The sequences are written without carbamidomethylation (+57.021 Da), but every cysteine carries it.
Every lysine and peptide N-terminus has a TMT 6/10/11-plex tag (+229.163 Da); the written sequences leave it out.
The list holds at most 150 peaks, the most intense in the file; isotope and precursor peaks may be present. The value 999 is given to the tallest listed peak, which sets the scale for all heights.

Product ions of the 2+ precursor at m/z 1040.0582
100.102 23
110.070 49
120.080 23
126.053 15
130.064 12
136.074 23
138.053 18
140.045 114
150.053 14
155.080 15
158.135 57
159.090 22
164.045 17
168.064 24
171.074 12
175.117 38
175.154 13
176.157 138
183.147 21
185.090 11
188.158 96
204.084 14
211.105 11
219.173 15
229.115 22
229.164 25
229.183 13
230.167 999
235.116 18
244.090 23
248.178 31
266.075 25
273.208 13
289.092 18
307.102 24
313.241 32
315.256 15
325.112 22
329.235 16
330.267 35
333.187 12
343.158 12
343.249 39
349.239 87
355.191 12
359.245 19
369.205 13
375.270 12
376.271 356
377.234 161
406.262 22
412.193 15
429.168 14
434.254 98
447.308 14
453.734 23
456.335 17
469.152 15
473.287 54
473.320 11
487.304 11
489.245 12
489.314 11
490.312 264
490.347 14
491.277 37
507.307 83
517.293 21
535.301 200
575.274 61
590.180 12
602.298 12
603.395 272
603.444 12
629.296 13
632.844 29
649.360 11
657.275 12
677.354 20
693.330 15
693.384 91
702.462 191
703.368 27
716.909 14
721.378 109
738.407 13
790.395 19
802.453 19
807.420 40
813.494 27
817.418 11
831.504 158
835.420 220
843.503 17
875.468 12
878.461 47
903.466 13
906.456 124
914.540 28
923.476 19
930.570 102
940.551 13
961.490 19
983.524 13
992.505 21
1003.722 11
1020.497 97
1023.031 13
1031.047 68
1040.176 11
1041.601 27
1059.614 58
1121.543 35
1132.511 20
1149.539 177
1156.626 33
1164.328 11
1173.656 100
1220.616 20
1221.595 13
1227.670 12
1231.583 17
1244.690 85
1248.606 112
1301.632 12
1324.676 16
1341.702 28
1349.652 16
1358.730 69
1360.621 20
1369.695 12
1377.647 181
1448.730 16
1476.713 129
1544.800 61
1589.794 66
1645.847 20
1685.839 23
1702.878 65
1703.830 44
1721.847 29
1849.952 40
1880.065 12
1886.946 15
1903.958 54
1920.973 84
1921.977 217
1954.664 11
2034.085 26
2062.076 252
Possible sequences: {"FGTWNANEVEVLNK": 0.99}
Mods: only the fixed ones | Molecular formula: C89[13C]8H149N21[15N]2O27 | Calculated mass: 2078.1202 Da | Cleavages seen: 13 of 13 | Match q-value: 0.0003 | From protein: Obg-like ATPase 1 (NEMVEDRAFT_v1g164749, A7S018) | Residues: 195-208 | Organism: Nematostella vectensis | Precursor neutral mass: 2078.102 Da | Residues whose order the peaks leave open: none
Ion assignments: immonium F = 120.080; immonium W = 159.090; internal EV-H2O = 211.105; internal EV = 229.115; intact tag = 230.167; internal NE = 244.090; internal NEV = 343.158; a1 = 349.239; y1-NH3 = 359.245; y1 = 376.271; b1 = 377.234; a2 = 406.262; internal NANE = 429.168; b2 = 434.254; y2-NH3 = 473.287; y2 = 490.312; a3 = 507.307; b3-H2O = 517.293; b3 = 535.301; y3 = 603.395; a4 = 693.384; y4 = 702.462; b4-H2O = 703.368; b4 = 721.378; a5 = 807.420; y5-H2O = 813.494; y5 = 831.504; b5 = 835.420; a6 = 878.461; b6 = 906.456; y6 = 930.570; a7 = 992.505; b7 = 1020.497; precursor-H2O^2 = 1031.047; y7 = 1059.614; a8 = 1121.543; b8-NH3 = 1132.511; b8 = 1149.539; y8-NH3 = 1156.626; y8 = 1173.656; a9 = 1220.616; y9-NH3 = 1227.670; b9-NH3 = 1231.583; y9 = 1244.690; b9 = 1248.606; y10-NH3 = 1341.702; a10 = 1349.652; y10 = 1358.730; b10-NH3 = 1360.621; b10 = 1377.647; b11 = 1476.713; y11 = 1544.800; b12 = 1589.794; y12 = 1645.847; b13-H2O = 1685.839; y13 = 1702.878; b13 = 1703.830

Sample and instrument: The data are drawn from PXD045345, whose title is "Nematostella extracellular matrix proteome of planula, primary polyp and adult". The sample was sourced from Nematostella vectensis. Sample conditions: material: decellularized mesoglea (extracellular matrix). Proteins were cut into peptides with trypsin. Measurements were performed with Q Exactive as the instrument.